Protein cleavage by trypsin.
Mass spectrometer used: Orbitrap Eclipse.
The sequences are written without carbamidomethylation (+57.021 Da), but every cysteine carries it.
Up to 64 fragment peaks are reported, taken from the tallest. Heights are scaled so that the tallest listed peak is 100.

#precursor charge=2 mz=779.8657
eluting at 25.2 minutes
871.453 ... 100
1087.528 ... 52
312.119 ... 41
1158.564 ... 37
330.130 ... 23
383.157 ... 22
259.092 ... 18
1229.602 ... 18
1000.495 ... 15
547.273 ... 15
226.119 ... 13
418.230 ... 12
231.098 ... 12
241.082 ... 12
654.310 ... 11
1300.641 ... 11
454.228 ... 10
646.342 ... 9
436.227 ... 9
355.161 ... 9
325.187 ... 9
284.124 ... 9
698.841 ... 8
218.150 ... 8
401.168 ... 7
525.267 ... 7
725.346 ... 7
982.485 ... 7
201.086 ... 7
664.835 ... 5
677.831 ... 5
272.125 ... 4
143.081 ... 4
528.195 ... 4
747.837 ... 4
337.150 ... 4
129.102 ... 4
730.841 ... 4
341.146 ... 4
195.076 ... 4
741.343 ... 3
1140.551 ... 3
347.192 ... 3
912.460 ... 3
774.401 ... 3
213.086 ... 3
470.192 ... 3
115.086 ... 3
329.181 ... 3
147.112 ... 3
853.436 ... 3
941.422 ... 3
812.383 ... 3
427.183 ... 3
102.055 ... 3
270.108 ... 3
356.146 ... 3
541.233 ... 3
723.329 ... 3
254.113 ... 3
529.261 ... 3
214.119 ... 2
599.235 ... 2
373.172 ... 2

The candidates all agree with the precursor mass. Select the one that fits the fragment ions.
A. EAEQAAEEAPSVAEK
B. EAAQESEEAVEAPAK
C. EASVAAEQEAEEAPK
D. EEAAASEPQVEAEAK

Option: D; peptide: EEAAASEPQVEAEAK.

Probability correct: 99%
What each peak is: 102.055 -> a1, 115.086 -> AA-CO internal, 129.102 -> y1-H2O, 143.081 -> AA internal, 147.112 -> y1, 201.086 -> EA internal, 214.119 -> AAA internal, 218.150 -> y2, 226.119 -> PQ internal, 231.098 -> a2, 241.082 -> b2-H2O, 254.113 -> EAA-H2O internal, 259.092 -> b2, 272.125 -> EAA internal, 312.119 -> b3-H2O, 325.187 -> PQV internal, 329.181 -> y3-H2O, 330.130 -> b3, 337.150 -> EPQ-H2O internal, 347.192 -> y3, 355.161 -> EPQ internal, 373.172 -> a4, 383.157 -> b4-H2O, 401.168 -> b4, 418.230 -> y4, 436.227 -> y8(2+), 454.228 -> EPQV internal, 525.267 -> PQVEA internal, 529.261 -> y5-H2O, 547.273 -> y5, 646.342 -> y6, 654.310 -> PQVEAE internal, 774.401 -> y7, 853.436 -> y8-H2O, 871.453 -> y8, 982.485 -> y9-H2O, 1000.495 -> y9, 1087.528 -> y10, 1140.551 -> y11-H2O, 1158.564 -> y11, 1229.602 -> y12, 1300.641 -> y13